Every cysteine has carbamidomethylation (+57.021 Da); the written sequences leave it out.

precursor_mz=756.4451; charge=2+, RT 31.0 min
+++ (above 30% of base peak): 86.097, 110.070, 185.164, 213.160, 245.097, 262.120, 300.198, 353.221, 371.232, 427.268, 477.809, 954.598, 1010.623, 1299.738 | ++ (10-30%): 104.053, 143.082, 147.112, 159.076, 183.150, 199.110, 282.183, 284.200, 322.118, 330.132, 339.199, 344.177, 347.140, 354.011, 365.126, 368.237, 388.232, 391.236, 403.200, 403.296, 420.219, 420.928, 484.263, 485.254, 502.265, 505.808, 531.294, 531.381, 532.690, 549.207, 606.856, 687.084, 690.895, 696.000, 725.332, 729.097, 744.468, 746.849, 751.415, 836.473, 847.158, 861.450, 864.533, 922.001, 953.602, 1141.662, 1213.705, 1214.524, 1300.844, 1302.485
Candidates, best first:
* IVSAMGPILEILQK | 0.90
PTMs: none
Precursor mass error: -2.4 ppm
Intensity explained: 51%
Backbone bonds with an ion: 6 of 13
Neutral mass: 1510.876 Da
Order taken from the database: I1-V2, P7-Q13
Peaks accounted for:
  86.097 imm L/I
  104.053 imm M
  147.112 y1
  159.076 internal-SA
  185.164 a2
  213.160 b2
  282.183 b3-H2O
  300.198 b3
  347.140 internal-SAMG
  353.221 b4-H2O
  371.232 b4
  484.263 b5-H2O
  502.265 b5
  505.808 y9²⁺
  606.856 y11²⁺
  690.895 y13-H2O²⁺
  751.415 b8-H2O
  953.602 y8
  954.598 y8 isotope
  1010.623 y9
  1141.662 y10
  1299.738 y12

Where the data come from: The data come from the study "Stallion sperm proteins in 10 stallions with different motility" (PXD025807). Species sampled: Equus caballus. Sample details: material: spermatozoa; method: reversed-phase UHPLC, positive ESI, Q-TOF, auto MS/MS, label-free. Cleavage enzyme: trypsin. How were the ions fragmented? By CID.